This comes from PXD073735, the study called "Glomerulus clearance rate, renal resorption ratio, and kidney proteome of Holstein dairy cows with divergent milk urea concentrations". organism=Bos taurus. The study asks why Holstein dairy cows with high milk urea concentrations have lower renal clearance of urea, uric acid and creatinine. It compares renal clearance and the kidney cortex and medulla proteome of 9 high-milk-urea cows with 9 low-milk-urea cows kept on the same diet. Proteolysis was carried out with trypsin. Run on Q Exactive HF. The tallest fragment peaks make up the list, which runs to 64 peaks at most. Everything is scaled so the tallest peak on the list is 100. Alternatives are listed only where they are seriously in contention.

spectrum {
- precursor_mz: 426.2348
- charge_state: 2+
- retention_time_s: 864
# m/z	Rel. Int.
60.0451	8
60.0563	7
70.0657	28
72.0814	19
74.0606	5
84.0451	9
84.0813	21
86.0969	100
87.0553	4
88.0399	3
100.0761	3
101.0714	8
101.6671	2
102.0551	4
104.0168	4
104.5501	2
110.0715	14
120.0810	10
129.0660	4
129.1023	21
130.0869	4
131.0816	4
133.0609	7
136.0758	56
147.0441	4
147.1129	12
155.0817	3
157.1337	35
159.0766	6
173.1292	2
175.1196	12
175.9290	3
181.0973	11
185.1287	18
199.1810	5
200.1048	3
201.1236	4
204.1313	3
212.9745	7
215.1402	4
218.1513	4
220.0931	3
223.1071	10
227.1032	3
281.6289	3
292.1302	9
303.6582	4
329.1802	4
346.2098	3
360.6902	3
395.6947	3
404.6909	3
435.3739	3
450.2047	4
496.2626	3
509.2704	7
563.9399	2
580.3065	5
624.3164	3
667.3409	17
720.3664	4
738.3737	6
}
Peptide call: LASAYQAK
Match probability: 99%
Chemical formula: C38H62N10O12 | Monoisotopic mass: 850.4549 Da | Bond coverage: 7 of 7 | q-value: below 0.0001 | Order not shown by the fragments: none
Peak identities: immonium S (60.0451) | immonium Q-17 (84.0451) | immonium K-17 (84.0813) | immonium L/I (86.0969) | immonium Q (101.0714) | y1-18 (129.1023) | y1-17 (130.0869) | internal AS-28 (131.0816) | immonium Y (136.0758) | y1 (147.1129) | a2 (157.1337) | internal AS (159.0766) | b2 (185.1287) | internal QA (200.1048) | y2-17 (201.1236) | y2 (218.1513) | internal YQ (292.1302) | y3-17 (329.1802) | y3 (346.2098) | y7-18^2 (360.6902) | y4 (509.2704) | y5 (580.3065) | y6 (667.3409) | y7-18 (720.3664) | y7 (738.3737)